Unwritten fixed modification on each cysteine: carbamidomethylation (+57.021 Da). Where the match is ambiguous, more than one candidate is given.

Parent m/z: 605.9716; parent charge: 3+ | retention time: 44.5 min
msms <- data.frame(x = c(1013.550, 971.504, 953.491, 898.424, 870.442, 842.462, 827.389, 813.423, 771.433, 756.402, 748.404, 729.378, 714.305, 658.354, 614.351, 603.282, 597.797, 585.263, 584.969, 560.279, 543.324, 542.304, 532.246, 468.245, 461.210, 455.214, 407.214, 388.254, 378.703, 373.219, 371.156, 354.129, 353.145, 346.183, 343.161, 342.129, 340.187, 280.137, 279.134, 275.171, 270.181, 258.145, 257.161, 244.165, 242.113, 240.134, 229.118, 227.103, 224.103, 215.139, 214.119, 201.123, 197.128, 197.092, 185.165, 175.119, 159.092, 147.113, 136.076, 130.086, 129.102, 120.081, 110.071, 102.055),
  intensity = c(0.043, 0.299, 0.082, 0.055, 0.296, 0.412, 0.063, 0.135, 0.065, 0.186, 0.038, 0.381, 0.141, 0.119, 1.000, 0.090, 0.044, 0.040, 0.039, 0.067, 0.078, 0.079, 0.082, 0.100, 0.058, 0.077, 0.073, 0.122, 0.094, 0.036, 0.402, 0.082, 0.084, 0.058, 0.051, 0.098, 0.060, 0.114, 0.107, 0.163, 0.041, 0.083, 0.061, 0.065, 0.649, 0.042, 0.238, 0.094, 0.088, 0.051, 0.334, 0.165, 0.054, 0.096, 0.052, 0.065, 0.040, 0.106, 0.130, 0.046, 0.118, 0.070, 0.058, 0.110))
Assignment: RPTDDEIAM(+15.99)LDASLPR (90%)
Mods: oxidation on M9; Elemental formula: C75H126N22O28S; Matched intensity: 12%; Backbone bonds with an ion: 8 of 15; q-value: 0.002; Protein: Phenylalanine--tRNA ligase beta subunit (pheT, P9WFU1); Residues: 610-625; Organism: Mycobacterium tuberculosis; Observed mass: 1814.893 Da
Fragment annotation: 971.504 = y9-18; 714.305 = b6; 658.354 = y6; 102.055 = E immonium; 543.324 = y5; 175.119 = y1; 771.433 = y7; 827.389 = b7; 898.424 = b8; 585.263 = b5

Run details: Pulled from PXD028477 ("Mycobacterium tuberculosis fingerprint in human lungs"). The study covers Homo sapiens and Mycobacterium tuberculosis H37Rv. The protease used was trypsin. The spectra were recorded on Q Exactive HF-X.